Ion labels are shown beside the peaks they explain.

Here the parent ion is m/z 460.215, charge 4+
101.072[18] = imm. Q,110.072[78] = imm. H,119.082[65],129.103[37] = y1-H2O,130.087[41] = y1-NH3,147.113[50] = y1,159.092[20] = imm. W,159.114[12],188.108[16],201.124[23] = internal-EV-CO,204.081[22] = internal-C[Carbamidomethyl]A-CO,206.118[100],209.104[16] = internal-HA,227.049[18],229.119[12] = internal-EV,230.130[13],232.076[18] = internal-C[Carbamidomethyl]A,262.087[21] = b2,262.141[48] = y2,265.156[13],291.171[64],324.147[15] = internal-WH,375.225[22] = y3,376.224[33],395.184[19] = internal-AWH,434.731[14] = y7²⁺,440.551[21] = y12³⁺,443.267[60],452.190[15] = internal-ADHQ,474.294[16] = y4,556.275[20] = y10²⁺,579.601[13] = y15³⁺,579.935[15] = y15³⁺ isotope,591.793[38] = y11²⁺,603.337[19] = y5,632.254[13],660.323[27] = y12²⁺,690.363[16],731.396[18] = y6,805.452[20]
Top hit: TC[Carbamidomethyl]AWHAGADHQEVLDK - very high
Monoisotopic mass: 1836.8213 Da
Cleavages seen: 12 of 15
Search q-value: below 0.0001
Protein match: NACHT, LRR and PYD domains-containing protein 5 (NLRP5, Q647I9)
Location: 353-368

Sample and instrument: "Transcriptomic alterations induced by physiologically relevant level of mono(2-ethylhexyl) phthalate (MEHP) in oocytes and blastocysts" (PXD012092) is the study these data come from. Sampled organism(s): Bos taurus. Recorded for this sample: material: in vitro matured oocytes (pool of 200). Proteins were proteolysed with trypsin. The measurements were made on Q Exactive.